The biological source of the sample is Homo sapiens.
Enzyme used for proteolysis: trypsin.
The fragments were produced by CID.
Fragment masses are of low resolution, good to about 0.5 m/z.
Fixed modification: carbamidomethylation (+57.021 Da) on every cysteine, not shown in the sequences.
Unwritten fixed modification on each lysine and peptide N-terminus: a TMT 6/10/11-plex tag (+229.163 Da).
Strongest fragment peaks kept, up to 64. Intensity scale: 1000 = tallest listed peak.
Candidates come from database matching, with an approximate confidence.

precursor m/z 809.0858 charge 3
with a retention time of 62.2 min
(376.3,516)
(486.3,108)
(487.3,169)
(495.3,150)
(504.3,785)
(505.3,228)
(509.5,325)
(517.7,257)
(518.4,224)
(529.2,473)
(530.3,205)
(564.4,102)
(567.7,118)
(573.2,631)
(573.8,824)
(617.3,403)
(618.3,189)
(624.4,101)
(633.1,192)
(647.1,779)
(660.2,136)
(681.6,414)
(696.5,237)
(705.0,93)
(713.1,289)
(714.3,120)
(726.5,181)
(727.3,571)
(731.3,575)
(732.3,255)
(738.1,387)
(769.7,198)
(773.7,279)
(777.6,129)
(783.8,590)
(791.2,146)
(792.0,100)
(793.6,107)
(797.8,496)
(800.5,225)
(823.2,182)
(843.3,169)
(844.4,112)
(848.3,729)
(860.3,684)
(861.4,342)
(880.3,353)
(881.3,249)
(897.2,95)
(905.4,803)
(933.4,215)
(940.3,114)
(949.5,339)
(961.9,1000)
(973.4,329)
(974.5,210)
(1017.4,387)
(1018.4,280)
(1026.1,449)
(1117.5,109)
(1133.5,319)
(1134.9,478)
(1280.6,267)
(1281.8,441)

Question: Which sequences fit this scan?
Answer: AIDMYGHQFCIENLQK
Estimated probability: 99%

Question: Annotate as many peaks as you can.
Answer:
- y1+, 376.3
- y2+, 504.3
- y3+, 617.3
- y4+, 731.3
- y5+, 860.3
- y6+, 973.4
- y7+, 1133.5
- y8+, 1280.6
- y9++, 705.0
- y10++, 773.7
- y13++, 949.5
- y13+++, 633.1
- b3+, 529.2
- b4+, 660.2
- b5+, 823.2
- b6+, 880.3
- b7+, 1017.4
- b7++, 509.5
- b8++, 573.2
- b9++, 647.1
- b10++, 727.3
- b11++, 783.8
- b12++, 848.3
- b13++, 905.4
- b14++, 961.9
- y2-H2O+, 486.3
- y5-NH3+, 843.3
- b8-H2O++, 564.4
- y2-NH3+ or y6++, 487.3
- y2+ iso1, 505.3
- b3+ iso1, 530.3
- y3+ iso1, 618.3
- y4+ iso1, 732.3
- y5-NH3+ iso1, 844.4
- y5+ iso1, 861.4
- b6+ iso1, 881.3
- y6+ iso1, 974.5
- b7+ iso1, 1018.4

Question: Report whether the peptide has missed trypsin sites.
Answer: Missed sites: 0.

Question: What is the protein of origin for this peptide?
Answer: Acetyl-CoA carboxylase 1 (ACACA, Q13085), residues 1107 to 1122.

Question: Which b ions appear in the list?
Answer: b3, b4, b5, b6, b7, b8, b9, b10, b11, b12, b13 and b14.

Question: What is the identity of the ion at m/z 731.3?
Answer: m/z 731.3 = y4+; the last 4 residues (NLQK), charge 1+.